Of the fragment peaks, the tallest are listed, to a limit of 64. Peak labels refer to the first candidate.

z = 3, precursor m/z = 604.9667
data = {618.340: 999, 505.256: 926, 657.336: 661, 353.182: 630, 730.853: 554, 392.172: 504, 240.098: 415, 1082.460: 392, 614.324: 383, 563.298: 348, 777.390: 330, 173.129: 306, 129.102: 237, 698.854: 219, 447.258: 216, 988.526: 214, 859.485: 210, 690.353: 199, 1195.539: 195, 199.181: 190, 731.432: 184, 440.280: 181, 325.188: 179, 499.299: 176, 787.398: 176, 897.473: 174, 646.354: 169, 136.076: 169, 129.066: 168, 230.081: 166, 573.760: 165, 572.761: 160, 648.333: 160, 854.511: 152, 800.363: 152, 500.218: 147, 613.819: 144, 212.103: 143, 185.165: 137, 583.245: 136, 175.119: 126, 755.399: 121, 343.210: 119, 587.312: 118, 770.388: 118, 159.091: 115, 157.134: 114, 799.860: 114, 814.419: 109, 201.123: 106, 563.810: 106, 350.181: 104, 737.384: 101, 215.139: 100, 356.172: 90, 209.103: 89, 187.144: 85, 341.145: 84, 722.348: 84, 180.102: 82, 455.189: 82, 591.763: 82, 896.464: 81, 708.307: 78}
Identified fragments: y1 (175.119); y3 (392.172); y4 (505.256); y5 (618.340); y7 (859.485); y8 (988.526); y9²⁺ (563.298); y10²⁺ (613.819); y11²⁺ (657.336); y12²⁺ (730.853); y13²⁺ (787.398); b2 (240.098); b3 (353.182); b4 (500.218); b9 (1082.460); b10 (1195.539); y11-H2O²⁺ (648.333); y12-CH4SO²⁺ (698.854); y12-NH3²⁺ (722.348); y13-CH4SO²⁺ (755.399); a2 (212.103); a3 (325.188); int STHE (455.189)
Suggested sequence: (-17.03)-QQLM(+15.99)STHEQILIC(+57.02)GR (confidence 90%)
Modified residues: cyclisation to pyroglutamate on the N-terminus, oxidation on M4 and carbamidomethylation on C13
Calculated monoisotopic mass: 1811.8658 Da
Precursor error: +6.8 ppm
Explained intensity: 55%
Bond coverage: 12 of 14
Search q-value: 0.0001
Protein match: Low-affinity Fe(2+) transport protein (FET4, P40988)
Taxon: Saccharomyces cerevisiae
Precursor neutral mass: 1811.878 Da
Residues whose order the peaks leave open: Q1-Q2, C13-G14

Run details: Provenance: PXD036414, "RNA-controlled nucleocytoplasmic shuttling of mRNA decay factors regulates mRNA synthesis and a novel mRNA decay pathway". The material is from Saccharomyces cerevisiae. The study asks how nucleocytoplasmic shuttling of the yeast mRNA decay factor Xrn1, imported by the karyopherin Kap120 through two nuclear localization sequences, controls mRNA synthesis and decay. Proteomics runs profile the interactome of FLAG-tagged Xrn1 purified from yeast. FLAG-tagged Xrn1 interactome affinity purified from yeast, separated by SDS-PAGE, in-gel trypsin digestion, LC-MS/MS on Q Exactive. Sample conditions: treatment: anti-FLAG pull-down (bait Xrn1-FLAG); extract: SDS-PAGE in-gel tryptic digest. Digestion was done with trypsin. Recorded with HCD fragmentation (instrument: Q Exactive).